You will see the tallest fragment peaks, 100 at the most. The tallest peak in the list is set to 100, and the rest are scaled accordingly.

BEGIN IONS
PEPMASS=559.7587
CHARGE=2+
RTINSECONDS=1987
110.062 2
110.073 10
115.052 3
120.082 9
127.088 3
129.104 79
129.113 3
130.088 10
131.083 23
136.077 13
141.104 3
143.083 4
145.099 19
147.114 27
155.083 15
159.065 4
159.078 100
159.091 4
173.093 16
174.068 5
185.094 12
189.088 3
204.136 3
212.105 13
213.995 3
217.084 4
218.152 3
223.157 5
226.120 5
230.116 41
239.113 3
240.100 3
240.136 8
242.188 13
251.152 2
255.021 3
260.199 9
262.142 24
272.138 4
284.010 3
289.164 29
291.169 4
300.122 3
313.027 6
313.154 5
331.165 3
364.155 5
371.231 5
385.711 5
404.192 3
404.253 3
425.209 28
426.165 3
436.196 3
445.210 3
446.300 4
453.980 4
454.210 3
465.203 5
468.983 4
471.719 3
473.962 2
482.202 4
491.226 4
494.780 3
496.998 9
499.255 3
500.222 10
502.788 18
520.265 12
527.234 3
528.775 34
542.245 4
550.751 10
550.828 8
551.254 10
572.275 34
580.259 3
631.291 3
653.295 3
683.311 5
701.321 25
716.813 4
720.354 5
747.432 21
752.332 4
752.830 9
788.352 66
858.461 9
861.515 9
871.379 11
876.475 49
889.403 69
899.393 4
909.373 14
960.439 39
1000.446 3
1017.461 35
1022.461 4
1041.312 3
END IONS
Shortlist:
1. TGATSEFYDK (99%)
Monoisotopic mass: 1117.4928 Da | Precursor error: +9.0 ppm | Matched intensity: 61% | Protein: Ubiquitin conjugation factor E4 B (UBE4B, O95155) | Neutral mass: 1117.503 Da
Peak annotations:
imm F: 120.082
y1-H2O: 129.104
y1-NH3: 130.088
a2: 131.083
imm Y: 136.077
internal AT-CO: 145.099
y1: 147.114
internal AT-H2O: 155.083
b2: 159.078
internal AT: 173.093
internal TS: 189.088
b3-H2O: 212.105
internal SE: 217.084
b3: 230.116
y2: 262.142
b4-H2O: 313.154
b4: 331.165
internal SEF: 364.155
y3: 425.209
y7-H2O++: 436.196
internal TSEF: 465.203
y8-H2O++: 471.719
precursor-H2O++: 550.751
precursor-H2O++ iso1: 551.254
y4: 572.275
y5-H2O: 683.311
y5: 701.321
y6: 788.352
y7: 889.403
y8: 960.439
y9: 1017.461

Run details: The sample material stems from Homo sapiens. MS2 fragmentation method: HCD.